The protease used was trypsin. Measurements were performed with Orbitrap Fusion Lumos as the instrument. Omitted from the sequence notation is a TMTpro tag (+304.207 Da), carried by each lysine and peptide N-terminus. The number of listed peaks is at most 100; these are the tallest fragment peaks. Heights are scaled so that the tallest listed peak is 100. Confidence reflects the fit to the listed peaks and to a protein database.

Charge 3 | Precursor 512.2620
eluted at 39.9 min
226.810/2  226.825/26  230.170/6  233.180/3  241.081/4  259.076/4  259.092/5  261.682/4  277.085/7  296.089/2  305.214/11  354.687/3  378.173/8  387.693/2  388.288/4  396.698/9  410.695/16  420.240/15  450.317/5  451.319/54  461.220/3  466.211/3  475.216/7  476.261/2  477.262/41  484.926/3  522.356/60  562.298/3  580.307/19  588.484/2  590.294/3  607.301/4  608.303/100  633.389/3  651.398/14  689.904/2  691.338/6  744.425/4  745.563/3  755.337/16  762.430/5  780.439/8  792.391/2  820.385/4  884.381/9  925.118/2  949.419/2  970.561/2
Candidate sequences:
1) N(deam)GMM(ox)EEAK, probability 99%
Elemental formula: C51[13C]14H109N11[15N]4O22S2
Error: -1.5 ppm
Cleavages seen: 7 of 7
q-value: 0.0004
From protein: Protein translocase subunit SecD (secD, Q6MKZ2)
Residues: 361-368
Taxon: Bdellovibrio bacteriovorus
Peak assignments: {"608.303": "b3", "522.356": "y2", "451.319": "y1", "477.262": "b2", "580.307": "a3", "755.337": "b4", "420.240": "b1", "651.398": "y3", "305.214": "intact tag", "884.381": "b5", "780.439": "y4", "277.085": "internal M(ox)E", "691.338": "b4-CH4SO", "259.092": "internal EE", "762.430": "y4-H2O", "241.081": "internal EE-H2O", "820.385": "b5-CH4SO", "259.076": "internal M(ox)E-H2O", "261.682": "y2++", "590.294": "b3-H2O", "633.389": "y3-H2O", "949.419": "b6-CH4SO"}